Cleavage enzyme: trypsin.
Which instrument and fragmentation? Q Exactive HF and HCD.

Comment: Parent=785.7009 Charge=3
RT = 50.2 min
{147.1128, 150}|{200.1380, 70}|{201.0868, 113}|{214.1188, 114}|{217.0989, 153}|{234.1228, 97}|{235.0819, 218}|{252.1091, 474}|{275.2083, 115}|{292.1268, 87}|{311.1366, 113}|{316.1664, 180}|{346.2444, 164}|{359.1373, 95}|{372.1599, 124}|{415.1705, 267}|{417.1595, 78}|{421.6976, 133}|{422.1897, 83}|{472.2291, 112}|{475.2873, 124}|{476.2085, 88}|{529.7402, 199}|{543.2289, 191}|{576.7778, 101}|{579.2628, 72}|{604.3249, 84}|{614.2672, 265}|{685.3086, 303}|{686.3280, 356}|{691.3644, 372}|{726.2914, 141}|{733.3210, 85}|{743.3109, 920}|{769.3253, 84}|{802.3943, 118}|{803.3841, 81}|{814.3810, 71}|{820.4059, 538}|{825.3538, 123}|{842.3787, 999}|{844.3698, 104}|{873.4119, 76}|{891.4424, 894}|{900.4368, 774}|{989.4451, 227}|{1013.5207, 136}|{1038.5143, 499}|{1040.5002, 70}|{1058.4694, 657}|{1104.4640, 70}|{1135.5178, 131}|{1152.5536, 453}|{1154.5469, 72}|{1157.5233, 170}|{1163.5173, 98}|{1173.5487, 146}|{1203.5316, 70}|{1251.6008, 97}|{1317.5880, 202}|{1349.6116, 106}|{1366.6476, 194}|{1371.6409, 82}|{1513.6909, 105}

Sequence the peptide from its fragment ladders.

For precursor m/z 785.7009 and charge 3+: neutral mass 2354.081 Da.

y-ion series, C-terminus onward, starting at 19.018 (water plus a proton):
y1 147.1128: +128.0950 = K
y2 275.2083: +128.0955 = K
y3 346.2444: +71.0361 = A
y4 475.2873: +129.0429 = E
y5 604.3249: +129.0376 = E
y6 691.3644: +87.0395 = S
y7 820.4059: +129.0415 = E
y8 891.4424: +71.0365 = A
y9 1038.5143: +147.0719 = F
y10 1152.5536: +114.0393 = N
y12 1366.6476: +214.0940 = a mass that would fit D + V
Final y -> MH+: 988.44 = unidentified residues

b-ion ladder, read starting at the N-terminus, from a single proton (1.007):
b2 252.1091: +251.1018 = a mass that would fit H + N
b3 415.1705: +163.0614 = Y
b4 543.2289: +128.0584 = Q
b5 614.2672: +71.0383 = A
b6 743.3109: +129.0437 = E
b7 842.3787: +99.0678 = V
b8 989.4451: +147.0664 = F
b9 1104.4640: +115.0189 = a mass that would fit D
b10 1203.5316: +99.0676 = V
b11 1317.5880: +114.0564 = N

That gives (251.1018 Da)YQAEVF(115.0189 Da)VNFAESEEAKK; these steps do not settle the rest.

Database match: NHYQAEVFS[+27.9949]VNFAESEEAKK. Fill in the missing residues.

Gap 251.1018 -> NH (251.102)
Gap 115.0189 -> S[+27.9949] (115.027)
Total: 2354.082 Da calculated, 2354.081 Da from the precursor.

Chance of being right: 85%
Peak identities: 147.11 is y1, 200.14 is internal-AK, 201.09 is internal-AE, 214.12 is internal-VN, 235.08 is b2-NH3, 252.11 is b2, 275.21 is y2, 292.13 is internal-YQ, 346.24 is y3, 372.16 is b6 2+, 415.17 is b3, 417.16 is internal-AESE, 421.70 is b7 2+, 475.29 is y4, 543.23 is b4, 576.78 is y10 2+, 604.32 is y5, 614.27 is b5, 691.36 is y6, 726.29 is b6-NH3, 743.31 is b6, 802.39 is y7-H2O, 803.38 is y7-NH3, 814.38 is a7, 820.41 is y7, 825.35 is b7-NH3, 842.38 is b7, 891.44 is y8, 989.45 is b8, 1038.51 is y9, 1104.46 is b9, 1135.52 is y10-NH3, 1152.55 is y10, 1203.53 is b10, 1317.59 is b11, 1349.61 is y12-NH3, 1366.65 is y12